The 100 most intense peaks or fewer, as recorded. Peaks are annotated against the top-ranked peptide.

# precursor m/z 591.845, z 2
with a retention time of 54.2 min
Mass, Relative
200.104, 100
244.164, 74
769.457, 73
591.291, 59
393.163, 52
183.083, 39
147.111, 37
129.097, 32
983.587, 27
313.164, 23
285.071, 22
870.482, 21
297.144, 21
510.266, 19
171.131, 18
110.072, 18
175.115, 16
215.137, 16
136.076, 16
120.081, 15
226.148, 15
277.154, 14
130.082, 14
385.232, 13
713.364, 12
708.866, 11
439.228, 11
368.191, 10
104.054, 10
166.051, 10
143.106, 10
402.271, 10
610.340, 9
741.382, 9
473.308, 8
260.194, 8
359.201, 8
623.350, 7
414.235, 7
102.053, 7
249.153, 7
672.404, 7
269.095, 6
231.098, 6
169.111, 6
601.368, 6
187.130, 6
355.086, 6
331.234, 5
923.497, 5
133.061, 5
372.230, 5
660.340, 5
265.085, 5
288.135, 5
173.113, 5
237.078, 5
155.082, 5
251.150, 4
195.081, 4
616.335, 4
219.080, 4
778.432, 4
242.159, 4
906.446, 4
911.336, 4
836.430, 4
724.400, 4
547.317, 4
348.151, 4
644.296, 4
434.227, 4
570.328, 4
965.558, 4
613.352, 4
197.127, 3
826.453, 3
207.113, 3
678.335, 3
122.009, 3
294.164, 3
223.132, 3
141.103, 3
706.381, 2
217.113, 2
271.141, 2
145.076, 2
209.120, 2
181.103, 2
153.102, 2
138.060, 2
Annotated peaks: {"147.111": "y1", "200.104": "b2", "260.194": "y2", "271.141": "internal-AQA", "331.234": "y3", "368.191": "internal-PAQA", "385.232": "y8++", "402.271": "y4", "414.235": "b4", "439.228": "internal-PAQAA", "473.308": "y5", "510.266": "internal-PAQAAA", "547.317": "y11-H2O++", "601.368": "y6", "672.404": "y7", "769.457": "y8", "923.497": "b10", "983.587": "y10"}
Likeliest peptide: AQLTPAQAAALK (prob. 0.99)
PTMs: none; Elemental formula: C52H91N15O16; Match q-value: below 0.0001; Precursor neutral mass: 1181.675 Da; Residues whose order the peaks leave open: A1-Q2, L3-T4

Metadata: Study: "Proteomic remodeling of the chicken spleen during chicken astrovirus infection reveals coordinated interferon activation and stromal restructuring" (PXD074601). This one is from Gallus gallus. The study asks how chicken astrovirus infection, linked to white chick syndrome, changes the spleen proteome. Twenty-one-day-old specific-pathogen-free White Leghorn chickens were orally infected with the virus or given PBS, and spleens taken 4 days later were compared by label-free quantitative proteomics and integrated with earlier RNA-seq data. Sample conditions: strain: specific-pathogen-free White Leghorn; material: spleen; time: 4 days post-infection. Digestion enzyme: trypsin. Recorded on Q Exactive.